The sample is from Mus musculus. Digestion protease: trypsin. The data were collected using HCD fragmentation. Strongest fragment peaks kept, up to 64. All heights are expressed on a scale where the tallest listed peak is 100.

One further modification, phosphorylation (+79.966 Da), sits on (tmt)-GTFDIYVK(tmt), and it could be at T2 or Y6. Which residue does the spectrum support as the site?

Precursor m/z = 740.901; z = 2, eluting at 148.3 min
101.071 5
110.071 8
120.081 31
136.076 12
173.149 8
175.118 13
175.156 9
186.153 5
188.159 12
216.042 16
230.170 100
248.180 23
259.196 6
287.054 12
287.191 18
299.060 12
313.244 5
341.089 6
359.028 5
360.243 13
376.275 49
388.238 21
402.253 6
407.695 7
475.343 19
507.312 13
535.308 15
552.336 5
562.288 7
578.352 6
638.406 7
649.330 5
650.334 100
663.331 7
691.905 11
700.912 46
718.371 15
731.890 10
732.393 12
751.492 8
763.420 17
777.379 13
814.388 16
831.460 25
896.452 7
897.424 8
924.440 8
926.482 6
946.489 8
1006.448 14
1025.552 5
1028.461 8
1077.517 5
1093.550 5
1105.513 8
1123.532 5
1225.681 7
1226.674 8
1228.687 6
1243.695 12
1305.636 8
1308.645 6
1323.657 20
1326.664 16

Y6 accounts for b2 at 388.238, b4 at 650.334 and y4 at 831.460, which T2 cannot do. The residue carrying it is Y6: (tmt)-GTFDIY(ph)VK(tmt).

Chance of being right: 99%
Assigned peaks:
120.081 F immonium
136.076 Y immonium
216.042 Y(ph) immonium
230.170 whole tag
259.196 a1
287.191 b1
360.243 a2
376.275 y1
388.238 b2
475.343 y2
507.312 a3
535.308 b3
650.334 b4
691.905 prec-H3PO4^2
718.371 y3
731.890 prec-H2O^2
732.393 prec-H2O^2 iso1
763.420 b5
831.460 y4
946.489 y5
1006.448 b6
1077.517 a7
1093.550 y6
1105.513 b7